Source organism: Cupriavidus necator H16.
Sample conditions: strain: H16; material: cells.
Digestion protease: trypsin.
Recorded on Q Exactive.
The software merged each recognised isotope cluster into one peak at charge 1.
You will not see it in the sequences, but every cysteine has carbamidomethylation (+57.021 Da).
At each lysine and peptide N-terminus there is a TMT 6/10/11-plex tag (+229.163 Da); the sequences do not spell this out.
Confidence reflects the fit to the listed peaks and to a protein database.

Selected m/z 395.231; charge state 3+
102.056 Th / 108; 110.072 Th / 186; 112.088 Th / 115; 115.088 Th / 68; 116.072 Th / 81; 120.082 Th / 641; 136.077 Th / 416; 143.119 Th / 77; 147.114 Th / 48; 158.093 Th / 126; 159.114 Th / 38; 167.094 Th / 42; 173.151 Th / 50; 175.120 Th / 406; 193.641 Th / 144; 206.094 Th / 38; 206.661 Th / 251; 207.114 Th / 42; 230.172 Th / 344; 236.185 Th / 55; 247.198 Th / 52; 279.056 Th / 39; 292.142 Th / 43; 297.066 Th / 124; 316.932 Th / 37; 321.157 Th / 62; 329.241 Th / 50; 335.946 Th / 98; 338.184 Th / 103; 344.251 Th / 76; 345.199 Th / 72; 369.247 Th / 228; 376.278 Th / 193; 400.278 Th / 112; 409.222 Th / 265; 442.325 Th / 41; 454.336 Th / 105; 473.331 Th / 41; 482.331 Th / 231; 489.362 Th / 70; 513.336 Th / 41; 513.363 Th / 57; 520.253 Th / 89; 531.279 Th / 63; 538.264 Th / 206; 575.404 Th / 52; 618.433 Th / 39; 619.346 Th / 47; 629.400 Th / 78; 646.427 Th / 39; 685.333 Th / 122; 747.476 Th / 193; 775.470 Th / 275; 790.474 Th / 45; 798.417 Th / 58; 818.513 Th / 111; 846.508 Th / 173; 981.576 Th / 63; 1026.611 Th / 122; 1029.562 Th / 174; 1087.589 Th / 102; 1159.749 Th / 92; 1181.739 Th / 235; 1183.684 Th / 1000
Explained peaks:
E immonium 102.06
R-NH3 immonium 112.09
F immonium 120.08
Y immonium 136.08
y1-NH3 158.09
y1 175.12
b1 2+ 193.64
intact tag 230.17
y2-NH3 321.16
y2 338.18
y3 409.22
b2-NH3 482.33
y4-H2O 520.25
y4 538.26
a3 618.43
b3-NH3 629.40
b3 646.43
y5 685.33
a4 747.48
b4 775.47
y6 798.42
a5 818.51
b5 846.51
parent 1183.68
Proposed sequence: RIFEAYR
Est. probability: 99%
Calculated monoisotopic mass: 1182.6712 Da; Share of listed intensity explained: 61%; Cleavages seen: 6 of 6; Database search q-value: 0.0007; Measured neutral mass: 1182.671 Da